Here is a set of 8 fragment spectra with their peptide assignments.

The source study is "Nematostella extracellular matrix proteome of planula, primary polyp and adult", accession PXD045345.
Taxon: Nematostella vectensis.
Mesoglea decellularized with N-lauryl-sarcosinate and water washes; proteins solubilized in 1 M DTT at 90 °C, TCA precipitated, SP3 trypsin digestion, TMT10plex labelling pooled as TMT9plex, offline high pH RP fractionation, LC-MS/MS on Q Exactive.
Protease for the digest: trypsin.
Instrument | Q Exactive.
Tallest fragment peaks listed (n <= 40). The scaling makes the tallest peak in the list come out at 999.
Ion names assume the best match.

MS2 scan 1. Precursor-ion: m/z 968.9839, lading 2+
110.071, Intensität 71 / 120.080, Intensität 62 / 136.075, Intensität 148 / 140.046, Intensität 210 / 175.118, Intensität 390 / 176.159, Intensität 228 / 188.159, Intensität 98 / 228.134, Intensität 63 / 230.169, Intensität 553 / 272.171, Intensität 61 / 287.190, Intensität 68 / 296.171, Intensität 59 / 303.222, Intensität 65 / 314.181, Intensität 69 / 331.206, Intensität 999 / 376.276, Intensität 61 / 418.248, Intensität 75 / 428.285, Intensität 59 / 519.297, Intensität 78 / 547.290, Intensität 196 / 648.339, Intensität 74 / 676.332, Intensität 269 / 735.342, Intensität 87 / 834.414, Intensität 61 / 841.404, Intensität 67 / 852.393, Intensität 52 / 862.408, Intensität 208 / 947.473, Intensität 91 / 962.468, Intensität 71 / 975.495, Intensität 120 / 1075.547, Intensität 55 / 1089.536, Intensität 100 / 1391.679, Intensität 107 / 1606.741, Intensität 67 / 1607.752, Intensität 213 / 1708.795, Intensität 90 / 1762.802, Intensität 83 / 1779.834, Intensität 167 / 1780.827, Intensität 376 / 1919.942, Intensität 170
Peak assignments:
175.118 → y1
331.206 → y3
735.342 → y7
962.468 → y9
1075.547 → y10
418.248 → b2
547.290 → b3
676.332 → b4
862.408 → b5
975.495 → b6
1089.536 → b7
1606.741 → b12
314.181 → y3-NH3
303.222 → a1
519.297 → a3
648.339 → a4
834.414 → a5
228.134 → int IN
230.169 → intact tag
Likeliest peptide: [+229.1629]-TSEEWINLGMTDGVR 99%
PTMs: a TMT 6/10/11-plex tag on the N-terminus
Matched intensity: 59%

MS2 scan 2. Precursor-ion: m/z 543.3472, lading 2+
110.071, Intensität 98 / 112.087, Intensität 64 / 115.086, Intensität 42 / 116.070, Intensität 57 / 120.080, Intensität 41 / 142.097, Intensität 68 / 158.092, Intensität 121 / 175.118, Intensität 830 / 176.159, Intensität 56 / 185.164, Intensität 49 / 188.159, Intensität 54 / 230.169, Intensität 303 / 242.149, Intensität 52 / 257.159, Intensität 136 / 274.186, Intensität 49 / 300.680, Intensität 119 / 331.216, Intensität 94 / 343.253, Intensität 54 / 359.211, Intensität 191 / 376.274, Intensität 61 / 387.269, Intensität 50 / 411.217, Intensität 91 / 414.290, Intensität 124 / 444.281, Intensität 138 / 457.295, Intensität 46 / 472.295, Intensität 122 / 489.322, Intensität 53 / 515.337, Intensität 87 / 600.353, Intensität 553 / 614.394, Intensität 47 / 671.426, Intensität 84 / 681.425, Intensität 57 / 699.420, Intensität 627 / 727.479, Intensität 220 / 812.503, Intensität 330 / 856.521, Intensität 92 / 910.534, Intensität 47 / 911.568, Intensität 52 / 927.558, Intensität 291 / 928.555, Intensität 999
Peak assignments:
175.118 → y1
274.186 → y2
387.269 → y3
614.394 → y5
727.479 → y6
359.211 → b1
472.295 → b2
600.353 → b3
699.420 → b4
812.503 → b5
911.568 → b6
158.092 → y1-NH3
257.159 → y2-NH3
331.216 → a1
671.426 → a4
242.149 → int LQ
112.087 → imm. R-NH3
230.169 → intact tag
Likeliest peptide: [+229.1629]-ELQVIVR 99%
PTMs: a TMT 6/10/11-plex tag on the N-terminus
Matched intensity: 59%

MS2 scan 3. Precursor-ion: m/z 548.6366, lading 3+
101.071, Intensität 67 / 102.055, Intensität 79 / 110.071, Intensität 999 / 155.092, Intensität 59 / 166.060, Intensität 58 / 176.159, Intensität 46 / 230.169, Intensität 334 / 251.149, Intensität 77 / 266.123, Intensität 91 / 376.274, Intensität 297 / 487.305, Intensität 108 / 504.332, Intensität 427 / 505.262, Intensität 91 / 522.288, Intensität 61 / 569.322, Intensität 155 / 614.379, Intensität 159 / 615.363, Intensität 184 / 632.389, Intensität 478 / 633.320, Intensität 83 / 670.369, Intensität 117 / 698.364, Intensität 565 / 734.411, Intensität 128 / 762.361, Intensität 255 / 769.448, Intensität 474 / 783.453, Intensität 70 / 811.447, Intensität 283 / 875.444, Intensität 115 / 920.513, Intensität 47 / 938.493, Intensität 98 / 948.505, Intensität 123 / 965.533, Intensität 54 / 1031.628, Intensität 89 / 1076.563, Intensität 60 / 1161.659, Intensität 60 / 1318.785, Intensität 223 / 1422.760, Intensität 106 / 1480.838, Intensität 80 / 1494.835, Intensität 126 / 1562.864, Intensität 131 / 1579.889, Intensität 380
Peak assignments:
376.274 → y1
504.332 → y2
632.389 → y3
769.448 → y4
505.262 → b2
633.320 → b3
762.361 → b4
875.444 → b5
487.305 → y2-NH3
614.379 → y3-H2O
615.363 → y3-NH3
569.322 → b3-CH4SO
698.364 → b4-CH4SO
811.447 → b5-CH4SO
948.505 → b6-CH4SO
1076.563 → b7-CH4SO
251.149 → int IH
266.123 → int HQ
101.071 → imm. Q
102.055 → imm. E
110.071 → imm. H
230.169 → intact tag
Likeliest peptide: [+229.1629]-M[+15.9949]QQEIHQQK[+229.1629] 99%
PTMs: a TMT 6/10/11-plex tag on the N-terminus, oxidation on M1 and a TMT 6/10/11-plex tag on K9
Matched intensity: 74%

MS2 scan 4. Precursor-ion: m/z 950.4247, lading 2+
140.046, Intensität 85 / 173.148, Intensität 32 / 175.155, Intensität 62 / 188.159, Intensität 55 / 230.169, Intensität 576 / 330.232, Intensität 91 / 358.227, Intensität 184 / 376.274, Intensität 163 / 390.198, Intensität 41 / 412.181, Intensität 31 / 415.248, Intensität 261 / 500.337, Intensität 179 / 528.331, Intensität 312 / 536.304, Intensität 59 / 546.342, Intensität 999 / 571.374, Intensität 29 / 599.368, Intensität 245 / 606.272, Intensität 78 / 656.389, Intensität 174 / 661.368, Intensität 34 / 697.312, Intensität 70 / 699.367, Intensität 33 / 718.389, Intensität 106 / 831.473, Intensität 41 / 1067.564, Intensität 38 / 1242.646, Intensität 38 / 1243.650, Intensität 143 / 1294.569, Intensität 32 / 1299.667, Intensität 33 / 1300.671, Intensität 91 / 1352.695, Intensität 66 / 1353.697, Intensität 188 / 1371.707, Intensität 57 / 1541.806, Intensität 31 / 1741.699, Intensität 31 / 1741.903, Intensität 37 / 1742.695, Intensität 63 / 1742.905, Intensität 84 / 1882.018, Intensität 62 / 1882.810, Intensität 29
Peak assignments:
376.274 → y1
536.304 → y2
699.367 → y3
1294.569 → y8
390.198 → b1
606.272 → b3
230.169 → intact tag
Likeliest peptide: [+229.1629]-C[+57.0215]TDNSAC[+57.0215]YYC[+57.0215]K[+229.1629] 90%
PTMs: a TMT 6/10/11-plex tag on the N-terminus, carbamidomethylation on C1, carbamidomethylation on C7, carbamidomethylation on C10 and a TMT 6/10/11-plex tag on K11
Matched intensity: 20%

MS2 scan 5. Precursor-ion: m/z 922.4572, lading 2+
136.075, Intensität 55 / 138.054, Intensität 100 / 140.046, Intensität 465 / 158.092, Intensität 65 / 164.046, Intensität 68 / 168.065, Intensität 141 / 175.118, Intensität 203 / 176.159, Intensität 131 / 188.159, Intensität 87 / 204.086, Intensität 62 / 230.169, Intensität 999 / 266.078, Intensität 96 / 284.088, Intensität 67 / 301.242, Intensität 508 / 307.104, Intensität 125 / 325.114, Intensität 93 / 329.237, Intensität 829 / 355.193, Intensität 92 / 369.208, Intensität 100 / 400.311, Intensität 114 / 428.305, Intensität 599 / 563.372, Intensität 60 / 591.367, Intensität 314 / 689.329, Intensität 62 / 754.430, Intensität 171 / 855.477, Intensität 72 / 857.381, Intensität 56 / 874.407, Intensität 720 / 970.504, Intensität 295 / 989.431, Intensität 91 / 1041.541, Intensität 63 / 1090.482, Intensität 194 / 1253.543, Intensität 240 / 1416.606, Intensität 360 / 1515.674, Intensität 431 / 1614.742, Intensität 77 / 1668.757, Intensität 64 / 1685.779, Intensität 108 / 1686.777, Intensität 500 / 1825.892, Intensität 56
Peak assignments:
175.118 → y1
689.329 → y6
874.407 → y8
989.431 → y9
1090.482 → y10
1253.543 → y11
1416.606 → y12
1515.674 → y13
329.237 → b1
428.305 → b2
591.367 → b3
754.430 → b4
855.477 → b5
970.504 → b6
1041.541 → b7
158.092 → y1-NH3
857.381 → y8-NH3
301.242 → a1
400.311 → a2
563.372 → a3
136.075 → imm. Y
230.169 → intact tag
Likeliest peptide: [+229.1629]-VVYYTDANGNQQSR 99%
PTMs: a TMT 6/10/11-plex tag on the N-terminus
Matched intensity: 73%

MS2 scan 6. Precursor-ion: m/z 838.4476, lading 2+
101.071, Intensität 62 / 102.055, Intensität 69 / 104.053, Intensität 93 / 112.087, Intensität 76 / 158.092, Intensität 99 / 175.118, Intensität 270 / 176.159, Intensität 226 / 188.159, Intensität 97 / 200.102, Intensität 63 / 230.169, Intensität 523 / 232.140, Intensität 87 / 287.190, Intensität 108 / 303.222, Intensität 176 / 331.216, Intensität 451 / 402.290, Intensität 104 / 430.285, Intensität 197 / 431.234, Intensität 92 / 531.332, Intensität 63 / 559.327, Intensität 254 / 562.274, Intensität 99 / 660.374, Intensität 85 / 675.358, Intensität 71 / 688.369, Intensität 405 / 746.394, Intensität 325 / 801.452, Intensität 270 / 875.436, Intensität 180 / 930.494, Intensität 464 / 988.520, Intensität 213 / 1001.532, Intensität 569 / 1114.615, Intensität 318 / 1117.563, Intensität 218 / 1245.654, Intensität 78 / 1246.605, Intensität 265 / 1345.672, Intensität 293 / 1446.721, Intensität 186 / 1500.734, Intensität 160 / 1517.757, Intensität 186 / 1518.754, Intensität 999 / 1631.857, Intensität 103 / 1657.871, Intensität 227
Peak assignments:
175.118 → y1
232.140 → y2
431.234 → y4
562.274 → y5
675.358 → y6
746.394 → y7
875.436 → y8
988.520 → y9
1117.563 → y10
1246.605 → y11
1345.672 → y12
331.216 → b1
430.285 → b2
559.327 → b3
688.369 → b4
801.452 → b5
930.494 → b6
1001.532 → b7
1114.615 → b8
1245.654 → b9
158.092 → y1-NH3
303.222 → a1
402.290 → a2
531.332 → a3
660.374 → a4
200.102 → int AQ
101.071 → imm. Q
102.055 → imm. E
104.053 → imm. M
112.087 → imm. R-NH3
230.169 → intact tag
Likeliest peptide: [+229.1629]-TVEEIEALMAQGR 99%
PTMs: a TMT 6/10/11-plex tag on the N-terminus
Matched intensity: 74%

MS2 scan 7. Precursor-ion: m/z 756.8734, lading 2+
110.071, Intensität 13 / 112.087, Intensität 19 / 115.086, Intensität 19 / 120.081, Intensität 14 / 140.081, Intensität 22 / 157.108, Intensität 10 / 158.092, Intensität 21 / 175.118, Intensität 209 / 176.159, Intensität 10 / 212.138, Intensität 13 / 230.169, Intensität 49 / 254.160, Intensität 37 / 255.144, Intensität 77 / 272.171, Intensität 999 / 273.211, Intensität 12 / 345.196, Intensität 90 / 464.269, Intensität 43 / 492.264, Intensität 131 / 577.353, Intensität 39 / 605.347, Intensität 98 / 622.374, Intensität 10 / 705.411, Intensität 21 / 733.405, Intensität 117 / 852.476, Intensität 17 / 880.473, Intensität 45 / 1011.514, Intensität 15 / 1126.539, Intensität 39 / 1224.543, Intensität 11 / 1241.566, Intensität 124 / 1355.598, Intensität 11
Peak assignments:
175.118 → y1
272.171 → y2
345.196 → b1
492.264 → b2
605.347 → b3
733.405 → b4
880.473 → b5
1011.514 → b6
1126.539 → b7
1241.566 → b8
157.108 → y1-H2O
158.092 → y1-NH3
254.160 → y2-H2O
255.144 → y2-NH3
1224.543 → b8-NH3
464.269 → a2
577.353 → a3
705.411 → a4
852.476 → a5
112.087 → imm. R-NH3
120.081 → imm. F
230.169 → intact tag
Likeliest peptide: [+229.1629]-DFIQFMDDPR 99%
PTMs: a TMT 6/10/11-plex tag on the N-terminus
Matched intensity: 95%

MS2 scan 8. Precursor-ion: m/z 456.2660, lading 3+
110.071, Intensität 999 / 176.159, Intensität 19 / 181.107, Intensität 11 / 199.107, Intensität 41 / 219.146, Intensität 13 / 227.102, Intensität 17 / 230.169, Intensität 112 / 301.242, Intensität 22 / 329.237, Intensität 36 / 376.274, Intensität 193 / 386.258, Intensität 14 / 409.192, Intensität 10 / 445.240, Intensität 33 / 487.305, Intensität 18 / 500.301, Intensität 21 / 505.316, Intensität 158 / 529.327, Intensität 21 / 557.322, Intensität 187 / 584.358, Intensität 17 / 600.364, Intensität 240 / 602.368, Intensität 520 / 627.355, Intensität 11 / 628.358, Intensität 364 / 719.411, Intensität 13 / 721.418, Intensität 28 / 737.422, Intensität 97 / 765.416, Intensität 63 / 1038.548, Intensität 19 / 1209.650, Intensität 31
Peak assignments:
376.274 → y1
505.316 → y2
602.368 → y3
1038.548 → y9
329.237 → b1
386.258 → b2
500.301 → b4
557.322 → b5
628.358 → b6
765.416 → b7
487.305 → y2-H2O
584.358 → y3-H2O
721.418 → y4-H2O
301.242 → a1
529.327 → a5
600.364 → a6
737.422 → a7
199.107 → int PE-CO
227.102 → int PE
110.071 → imm. H
230.169 → intact tag
Likeliest peptide: [+229.1629]-VGGGGAHPEK[+229.1629] 99%
PTMs: a TMT 6/10/11-plex tag on the N-terminus and a TMT 6/10/11-plex tag on K10
Matched intensity: 96%